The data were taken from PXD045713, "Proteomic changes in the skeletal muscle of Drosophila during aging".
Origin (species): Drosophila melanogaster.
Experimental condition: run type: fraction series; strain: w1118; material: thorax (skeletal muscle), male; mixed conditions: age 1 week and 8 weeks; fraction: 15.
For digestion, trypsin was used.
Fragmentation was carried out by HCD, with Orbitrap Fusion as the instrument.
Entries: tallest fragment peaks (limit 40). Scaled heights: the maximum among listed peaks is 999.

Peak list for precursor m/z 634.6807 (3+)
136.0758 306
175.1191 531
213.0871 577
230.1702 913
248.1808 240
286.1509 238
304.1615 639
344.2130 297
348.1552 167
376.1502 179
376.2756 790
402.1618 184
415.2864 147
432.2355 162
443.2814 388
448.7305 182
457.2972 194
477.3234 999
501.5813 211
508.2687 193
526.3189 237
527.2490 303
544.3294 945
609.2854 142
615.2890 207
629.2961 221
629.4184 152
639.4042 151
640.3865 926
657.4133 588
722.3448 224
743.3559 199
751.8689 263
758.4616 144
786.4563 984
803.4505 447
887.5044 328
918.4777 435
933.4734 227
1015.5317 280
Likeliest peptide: (tmt)-NVTIETPDYYTK(tmt) (0.99)
Formula: C81[13C]8H138N16[15N]2O27
Share of listed intensity explained: 70%
Cleavages seen: 11 of 11
Species: Drosophila melanogaster
Neutral mass: 1901.020 Da
Stretches of unproven order: none
Assignments:
136.0758 306 Imm-Y
175.1191 531 unassigned
213.0871 577 int PD
230.1702 913 intact tag
248.1808 240 unassigned
286.1509 238 unassigned
304.1615 639 unassigned
344.2130 297 b1
348.1552 167 unassigned
376.1502 179 int PDY
376.2756 790 y1
402.1618 184 unassigned
415.2864 147 a2
432.2355 162 unassigned
443.2814 388 b2
448.7305 182 unassigned
457.2972 194 unassigned
477.3234 999 y2
501.5813 211 unassigned
508.2687 193 y6++
526.3189 237 b3-H2O
527.2490 303 unassigned
544.3294 945 b3
609.2854 142 unassigned
615.2890 207 unassigned
629.2961 221 unassigned
629.4184 152 a4
639.4042 151 b4-H2O
640.3865 926 y3
657.4133 588 b4
722.3448 224 unassigned
743.3559 199 unassigned
751.8689 263 unassigned
758.4616 144 a5
786.4563 984 b5
803.4505 447 y4
887.5044 328 b6
918.4777 435 y5
933.4734 227 unassigned
1015.5317 280 y6